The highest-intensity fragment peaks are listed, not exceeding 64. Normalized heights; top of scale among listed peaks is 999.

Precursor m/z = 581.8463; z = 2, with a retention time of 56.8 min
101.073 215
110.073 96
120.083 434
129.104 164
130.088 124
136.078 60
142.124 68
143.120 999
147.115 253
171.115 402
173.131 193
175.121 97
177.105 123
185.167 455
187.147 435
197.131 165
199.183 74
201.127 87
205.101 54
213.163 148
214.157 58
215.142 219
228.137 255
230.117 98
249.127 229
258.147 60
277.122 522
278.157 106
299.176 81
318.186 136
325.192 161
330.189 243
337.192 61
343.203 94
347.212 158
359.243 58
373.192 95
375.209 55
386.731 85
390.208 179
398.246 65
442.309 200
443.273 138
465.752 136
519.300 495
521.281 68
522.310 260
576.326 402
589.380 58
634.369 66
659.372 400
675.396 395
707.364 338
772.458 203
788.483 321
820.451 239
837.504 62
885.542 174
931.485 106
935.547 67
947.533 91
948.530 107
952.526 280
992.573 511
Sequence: AVGFLVGQIMK
Certainty: 0.99
Elemental formula: C54H91N13O13S | Calculated mass: 1161.6580 Da | Precursor error: +17.2 ppm | Matched intensity: 45% | Cleavages seen: 8 of 10 | Residues the ladder does not order: A1-V2, Q8-I9
Ions assigned:
101.073 imm(Q)
120.083 imm(F)
129.104 y1-H2O
130.088 y1-NH3
143.120 a2
147.115 y1
171.115 b2
228.137 b3
278.157 y2
299.176 internal GQI
318.186 internal GFL
347.212 a4
373.192 internal QIM
375.209 b4
398.246 internal LVGQ
519.300 y4
576.326 y5
675.396 y6
788.483 y7
935.547 y8
992.573 y9

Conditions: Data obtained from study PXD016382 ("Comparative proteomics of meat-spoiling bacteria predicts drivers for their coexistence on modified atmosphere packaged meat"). The sample: material: bacterial cells; medium: meat simulation medium; time: exponential growth phase. Enzymatic digestion was performed using trypsin. Precursors were fragmented using HCD; instrument: Q Exactive HF-X.